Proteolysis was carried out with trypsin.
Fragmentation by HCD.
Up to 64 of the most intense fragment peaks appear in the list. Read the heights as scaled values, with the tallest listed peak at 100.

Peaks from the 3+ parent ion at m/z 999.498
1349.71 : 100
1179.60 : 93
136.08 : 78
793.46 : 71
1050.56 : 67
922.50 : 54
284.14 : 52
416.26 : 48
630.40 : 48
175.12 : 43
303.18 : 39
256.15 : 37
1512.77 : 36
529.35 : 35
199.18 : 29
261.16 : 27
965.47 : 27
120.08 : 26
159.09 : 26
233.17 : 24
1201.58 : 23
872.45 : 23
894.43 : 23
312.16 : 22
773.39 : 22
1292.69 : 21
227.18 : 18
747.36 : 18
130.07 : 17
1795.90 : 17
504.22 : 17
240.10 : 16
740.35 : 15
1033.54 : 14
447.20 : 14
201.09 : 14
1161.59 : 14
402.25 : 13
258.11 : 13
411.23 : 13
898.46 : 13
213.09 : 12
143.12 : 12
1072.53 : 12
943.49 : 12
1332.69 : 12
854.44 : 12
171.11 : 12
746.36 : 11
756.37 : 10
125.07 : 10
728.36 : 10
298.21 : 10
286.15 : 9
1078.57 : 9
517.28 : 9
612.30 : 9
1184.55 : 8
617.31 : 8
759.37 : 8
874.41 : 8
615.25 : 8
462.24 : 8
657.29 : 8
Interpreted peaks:
1349.71  y11
1179.60  y9
136.08  Y immonium
793.46  y6
1050.56  y8
922.50  y7
284.14  internal PW
416.26  y3
630.40  y5
175.12  y1
303.18  y2
256.15  internal PW-CO
1512.77  y12
529.35  y4
261.16  b2
120.08  F immonium
159.09  W immonium
233.17  a2
1201.58  b11
872.45  b8
312.16  internal PDV
773.39  b7
1292.69  y10
1795.90  y14
504.22  internal PWYG
240.10  internal EQ-H2O
1033.54  y8-NH3
447.20  internal PWY
201.09  internal AE
1161.59  y9-H2O
258.11  internal EQ
898.46  y14²⁺
213.09  internal PD
143.12  internal VA-CO
1072.53  b10
943.49  b9
1332.69  y11-NH3
854.44  b8-H2O
171.11  internal VA
746.36  internal PWYGIE
756.37  b7-NH3
286.15  y2-NH3
1184.55  b11-NH3
617.31  internal PWYGI
462.24  b4
657.29  b6-NH3
Candidate sequences:
* IFSNPDVVAEEPWYGIEQEYTLLQR (very high, 99%)
Mods: none
Chemical formula: C138H202N32O43
Theoretical neutral mass: 2995.4604 Da
Share of listed intensity explained: 84%
Bonds covered: 19 of 24
Probable second peptide in the scan: LIAFYDDNHISIDGDTEIAFTEDVGAR, 3+, precursor 999.81. Ions: b2 227.18, b3 298.21, y4 402.25, y7 747.36, y8 894.43, y9 965.47